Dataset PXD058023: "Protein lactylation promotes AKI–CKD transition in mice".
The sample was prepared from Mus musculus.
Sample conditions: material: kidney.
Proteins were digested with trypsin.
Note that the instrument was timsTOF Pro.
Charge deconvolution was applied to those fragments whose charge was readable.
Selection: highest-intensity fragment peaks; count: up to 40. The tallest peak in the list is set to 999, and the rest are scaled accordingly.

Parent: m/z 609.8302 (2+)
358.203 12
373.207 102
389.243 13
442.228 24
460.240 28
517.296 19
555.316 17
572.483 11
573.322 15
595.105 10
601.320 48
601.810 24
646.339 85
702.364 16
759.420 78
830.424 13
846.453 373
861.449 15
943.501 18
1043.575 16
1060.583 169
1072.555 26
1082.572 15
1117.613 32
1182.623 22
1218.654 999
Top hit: TGK(+86.04)SIEQLEK (0.90)
PTMs: hydroxyisobutyrylation on K3
Chemical formula: C52H91N13O20
Calculated mass: 1217.6503 Da
Error: -3.7 ppm
Cleavages seen: 9 of 9
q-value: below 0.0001
From protein: Glycerol-3-phosphate dehydrogenase [NAD(+)], cytoplasmic (Gpd1, P13707)
Protein's organism: Mus musculus
Peak identities:
mz,ion
373.207,b3
442.228,b4-H2O
460.240,b4
517.296,y4
555.316,b5-H2O
573.322,b5
601.320,p-NH3^2
646.339,y5
702.364,b6
759.420,y6
830.424,b7
846.453,y7
943.501,b8
1060.583,y8
1072.555,b9
1117.613,y9
1218.654,p